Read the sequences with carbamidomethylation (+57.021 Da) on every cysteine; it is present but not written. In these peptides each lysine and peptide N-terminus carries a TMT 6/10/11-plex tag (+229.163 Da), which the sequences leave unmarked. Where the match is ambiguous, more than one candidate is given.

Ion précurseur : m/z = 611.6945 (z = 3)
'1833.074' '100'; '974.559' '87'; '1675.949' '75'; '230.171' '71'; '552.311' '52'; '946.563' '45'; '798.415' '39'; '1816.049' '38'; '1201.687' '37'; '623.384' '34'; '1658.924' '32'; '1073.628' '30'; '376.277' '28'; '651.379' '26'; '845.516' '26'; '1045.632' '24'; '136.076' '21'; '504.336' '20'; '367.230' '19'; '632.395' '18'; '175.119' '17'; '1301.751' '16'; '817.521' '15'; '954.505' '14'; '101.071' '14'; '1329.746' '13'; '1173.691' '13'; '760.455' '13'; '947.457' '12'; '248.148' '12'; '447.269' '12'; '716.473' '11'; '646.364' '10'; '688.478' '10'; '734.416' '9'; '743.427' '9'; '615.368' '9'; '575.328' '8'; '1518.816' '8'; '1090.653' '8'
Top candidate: KEEEVQQQK
Conf.: 0.99
Theoretical neutral mass: 1832.0612 Da
Share of listed intensity explained: 58%
Cleavages seen: 7 of 8
From protein: FAS-associated factor 2 (FAF2, Q96CS3)
Position in protein: 321-329
Precursor neutral mass: 1832.062 Da
Annotated peaks: 376.277 is y1; 504.336 is y2; 632.395 is y3; 760.455 is y4; 716.473 is b2; 845.516 is b3; 974.559 is b4; 1073.628 is b5; 1201.687 is b6; 1329.746 is b7; 615.368 is y3-NH3; 743.427 is y4-NH3; 688.478 is a2; 817.521 is a3; 946.563 is a4; 1045.632 is a5; 1173.691 is a6; 1301.751 is a7; 1833.074 is p; 101.071 is imm Q; 230.171 is tag ion

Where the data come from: Derived from Homo sapiens. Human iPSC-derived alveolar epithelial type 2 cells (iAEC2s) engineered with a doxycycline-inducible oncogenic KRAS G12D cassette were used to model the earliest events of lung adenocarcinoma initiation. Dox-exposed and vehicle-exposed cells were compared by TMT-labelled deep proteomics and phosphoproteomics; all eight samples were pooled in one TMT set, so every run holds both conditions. Proteolysis: trypsin. Instrument for these spectra: Q Exactive HF-X. The software merged each recognised isotope cluster into one peak at charge 1.